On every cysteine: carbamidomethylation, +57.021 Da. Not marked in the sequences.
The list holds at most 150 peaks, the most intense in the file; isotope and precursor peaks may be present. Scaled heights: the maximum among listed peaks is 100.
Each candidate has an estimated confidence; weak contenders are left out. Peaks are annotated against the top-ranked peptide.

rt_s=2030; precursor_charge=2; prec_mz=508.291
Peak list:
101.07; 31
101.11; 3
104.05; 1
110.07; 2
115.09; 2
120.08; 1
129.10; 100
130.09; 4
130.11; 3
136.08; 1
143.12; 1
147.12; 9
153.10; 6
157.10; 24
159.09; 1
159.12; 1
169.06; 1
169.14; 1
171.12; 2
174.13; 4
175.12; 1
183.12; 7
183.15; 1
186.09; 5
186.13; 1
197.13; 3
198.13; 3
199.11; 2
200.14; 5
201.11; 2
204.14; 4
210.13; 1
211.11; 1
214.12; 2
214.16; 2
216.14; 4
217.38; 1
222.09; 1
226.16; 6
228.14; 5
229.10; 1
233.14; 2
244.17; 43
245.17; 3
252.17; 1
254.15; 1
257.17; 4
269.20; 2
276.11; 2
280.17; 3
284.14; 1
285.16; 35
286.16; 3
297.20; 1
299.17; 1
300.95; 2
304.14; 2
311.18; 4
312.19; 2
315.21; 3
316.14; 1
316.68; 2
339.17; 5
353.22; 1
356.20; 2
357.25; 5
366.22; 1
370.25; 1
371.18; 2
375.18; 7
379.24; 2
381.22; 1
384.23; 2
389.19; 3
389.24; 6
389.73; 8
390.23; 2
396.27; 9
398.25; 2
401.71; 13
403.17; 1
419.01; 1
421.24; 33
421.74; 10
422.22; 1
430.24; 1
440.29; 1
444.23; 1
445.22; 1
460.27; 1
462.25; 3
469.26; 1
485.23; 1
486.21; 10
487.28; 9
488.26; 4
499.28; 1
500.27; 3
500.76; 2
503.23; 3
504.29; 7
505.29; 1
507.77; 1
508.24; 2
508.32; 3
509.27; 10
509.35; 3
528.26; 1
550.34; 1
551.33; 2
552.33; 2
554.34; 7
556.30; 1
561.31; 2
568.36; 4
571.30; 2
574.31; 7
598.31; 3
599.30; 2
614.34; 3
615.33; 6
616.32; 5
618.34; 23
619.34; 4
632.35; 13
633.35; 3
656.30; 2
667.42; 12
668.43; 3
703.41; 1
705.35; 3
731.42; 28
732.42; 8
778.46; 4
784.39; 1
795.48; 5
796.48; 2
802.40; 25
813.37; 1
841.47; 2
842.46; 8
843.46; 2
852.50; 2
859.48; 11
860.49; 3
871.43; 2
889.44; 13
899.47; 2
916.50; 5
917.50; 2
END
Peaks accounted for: 147.12 -> y1 +K; 244.17 -> y2 +P; 357.25 -> y3 +I; 504.29 -> y4 +M[Oxidation]; 632.35 -> y5 +Q; 316.68 -> y5^2+; 731.42 -> y6 +V; 859.48 -> y7 +Q; 430.24 -> y7^2+; 157.10 -> b2 +GV; 285.16 -> b3 +Q; 384.23 -> b4 +V; 130.09 -> y1-NH3; 226.16 -> y2-H2O; 440.29 -> y4-CH4SO; 615.33 -> y5-NH3; 667.42 -> y6-CH4SO; 795.48 -> y7-CH4SO; 842.46 -> y7-NH3; 398.25 -> y7-CH4SO^2+; 366.22 -> b4-H2O; 129.10 -> a2; 257.17 -> a3; 499.28 -> p-H2O^2+; 200.14 -> internal-VQ-CO; 228.14 -> internal-VQ; 276.11 -> internal-QM[Oxidation]; 356.20 -> internal-QVQ; 375.18 -> internal-VQM[Oxidation]; 389.19 -> internal-QM[Oxidation]I; 488.26 -> internal-VQM[Oxidation]I; 503.23 -> internal-QVQM[Oxidation]; 101.07 -> immonium Q; 101.11 -> immonium K; 104.05 -> immonium M; 130.11 -> a2 M+1; 245.17 -> y2 M+1; 286.16 -> b3 M+1; 505.29 -> y4 M+1; 633.35 -> y5 M+1; 668.43 -> y6-CH4SO M+1; 732.42 -> y6 M+1; 796.48 -> y7-CH4SO M+1; 843.46 -> y7-NH3 M+1; 860.49 -> y7 M+1
Ranked matches:
* GVQVQM[Oxidation]IPK: 85%
Molecular formula: C44H78N12O13S
Bonds covered: 7 of 8
Observed mass: 1014.567 Da

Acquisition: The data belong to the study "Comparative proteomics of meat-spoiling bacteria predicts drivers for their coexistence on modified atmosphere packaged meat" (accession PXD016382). Recorded for this sample: material: bacterial cells; medium: meat simulation medium; time: exponential growth phase. Protease: trypsin. MS2 spectra: HCD, acquired on Q Exactive HF-X.